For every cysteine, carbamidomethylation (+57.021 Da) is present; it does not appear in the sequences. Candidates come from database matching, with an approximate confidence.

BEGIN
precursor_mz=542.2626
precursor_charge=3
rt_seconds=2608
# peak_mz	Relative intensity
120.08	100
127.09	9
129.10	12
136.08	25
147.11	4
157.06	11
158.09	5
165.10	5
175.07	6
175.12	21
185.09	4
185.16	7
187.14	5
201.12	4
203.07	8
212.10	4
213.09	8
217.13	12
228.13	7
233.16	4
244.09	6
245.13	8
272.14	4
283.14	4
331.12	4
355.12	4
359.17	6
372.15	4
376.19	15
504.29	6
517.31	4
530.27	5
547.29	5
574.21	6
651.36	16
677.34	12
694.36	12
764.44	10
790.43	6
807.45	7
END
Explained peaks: y1 at 175.12, y3 at 376.19, y4 at 547.29, y5 at 694.36, y6 at 807.45, b2 at 203.07, b3 at 331.12, b5 at 574.21, y1-NH3 at 158.09, y2-NH3 at 272.14, y3-NH3 at 359.17, y4-NH3 at 530.27, y5-NH3 at 677.34, y6-NH3 at 790.43, a2 at 175.07, internal NP at 212.10, internal PF-CO at 217.13, internal DQ at 244.09, internal PF at 245.13, internal QEN at 372.15, immonium F at 120.08
Assignment: SDQENPFIFK(+43.01)SNR
Conf.: 0.90
Calculated mass: 1623.7641 Da; Precursor error: +1.1 ppm; Share of listed intensity explained: 63%; Bond coverage: 8 of 12; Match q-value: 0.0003; Order taken from the database: S1-D2, E4-N5, P6-F7, S11-N12

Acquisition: The proteins had been digested by trypsin. Ion dissociation was performed by HCD.